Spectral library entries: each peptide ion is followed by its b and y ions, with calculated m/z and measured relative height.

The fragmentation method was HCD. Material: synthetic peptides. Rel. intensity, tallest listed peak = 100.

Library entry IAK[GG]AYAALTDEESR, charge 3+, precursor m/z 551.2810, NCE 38
    175.119:16 "y1"
    185.128:16 "b2"
    262.151:41 "y2"
    391.194:18 "y3"
    427.266:11 "b3"
    498.303:9 "b4"
    520.236:64 "y4"
    635.263:64 "y5"
    661.367:8 "b5"
    732.404:15 "b6"
    736.311:100 "y6"
    803.441:20 "b7"
    849.395:25 "y7"
    920.432:11 "y8"
    991.469:5 "y9"
    1154.532:4 "y10"
    1225.570:5 "y11"

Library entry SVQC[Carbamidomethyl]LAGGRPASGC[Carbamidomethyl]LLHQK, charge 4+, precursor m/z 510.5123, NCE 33
    147.113:4 "y1"
    187.108:21 "b2"
    275.171:9 "y2"
    315.166:4 "b3"
    412.230:19 "y3"
    460.910:8 "y13+++"
    484.589:11 "y14+++"
    522.284:4 "y15+++"
    525.314:10 "y4"
    555.790:3 "y10++"
    575.628:3 "y16+++"
    618.314:5 "y17+++"
    638.398:5 "y5"
    662.351:10 "y12++"
    690.862:61 "y13++"
    726.380:100 "y14++"
    782.922:32 "y15++"
    798.429:1 "y6"
    855.451:2 "y7"
    862.938:5 "y16++"
    942.483:1 "y8"
    1110.572:5 "y10"

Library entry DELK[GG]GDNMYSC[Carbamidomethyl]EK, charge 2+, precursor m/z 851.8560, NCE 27
    147.113:3 "y1"
    245.077:24 "b2"
    276.155:3 "y2"
    358.161:6 "b3"
    436.186:7 "y3"
    523.218:19 "y4"
    600.299:15 "b4"
    673.279:29 "y10++"
    686.281:12 "y5"
    729.821:26 "y11++"
    772.347:3 "b6"
    794.343:2 "y12++"
    817.322:7 "y6"
    931.365:10 "y7"
    1017.431:2 "b8"
    1046.392:10 "y8"
    1103.413:100 "y9"
    1180.494:3 "b9"
    1345.551:16 "y10"
    1458.635:2 "y11"

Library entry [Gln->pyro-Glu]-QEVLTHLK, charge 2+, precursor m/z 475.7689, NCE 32
    147.113:22 "y1"
    241.082:18 "b2"
    260.197:23 "y2"
    306.197:14 "y5++"
    340.150:27 "b3"
    355.732:17 "y6++"
    397.256:34 "y3"
    453.234:5 "b4"
    498.303:100 "y4"
    554.282:6 "b5"
    611.388:79 "y5"
    691.341:7 "b6"
    710.456:17 "y6"
    804.425:3 "b7"

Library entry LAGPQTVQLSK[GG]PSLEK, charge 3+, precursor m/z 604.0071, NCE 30
    147.113:8 "y1"
    185.128:33 "b2"
    242.150:11 "b3"
    276.155:6 "y2"
    287.166:5 "y5++"
    389.239:3 "y3"
    408.235:7 "y6++"
    451.751:8 "y7++"
    467.261:4 "b5"
    476.271:4 "y4"
    508.293:8 "y8++"
    568.309:7 "b6"
    572.322:5 "y9++"
    573.324:100 "y5"
    621.856:3 "y10++"
    667.377:7 "b7"
    672.380:7 "y11++"
    784.936:21 "y13++"
    795.436:12 "b8"
    813.446:45 "y14++"
    815.462:18 "y6"
    848.965:15 "y15++"
    902.494:44 "y7"
    908.520:2 "b9"
    1015.578:23 "y8"
    1143.637:21 "y9"
    1242.705:5 "y10"
    1343.753:7 "y11"

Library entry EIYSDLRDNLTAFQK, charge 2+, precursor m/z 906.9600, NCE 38
    147.113:100 "y1"
    243.134:93 "b2"
    275.171:57 "y2"
    406.197:9 "b3"
    422.240:74 "y3"
    493.277:30 "y4"
    594.325:17 "y5"
    603.336:7 "y10++"
    877.441:20 "b7"
    992.468:28 "b8"
    1106.511:52 "b9"
    1205.664:39 "y10"
    1219.595:11 "b10"
    1320.643:35 "b11"
    1391.680:43 "b12"
    1538.749:11 "b13"
    1570.786:7 "y13"

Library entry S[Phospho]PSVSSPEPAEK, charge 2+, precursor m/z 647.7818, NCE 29
    147.113:6 "y1"
    265.058:14 "b2"
    276.155:6 "y2"
    347.193:2 "y3"
    352.090:5 "b3"
    444.245:37 "y4"
    451.159:2 "b4"
    564.283:5 "y11++"
    670.341:32 "y6"
    757.373:21 "y7"
    844.405:100 "y8"
    943.473:32 "y9"
    1030.505:8 "y10"

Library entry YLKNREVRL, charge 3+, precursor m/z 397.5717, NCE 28
    277.155:2 "b2"
    387.271:4 "y3"
    393.733:8 "y6++"
    457.780:100 "y7++"
    514.322:67 "y8++"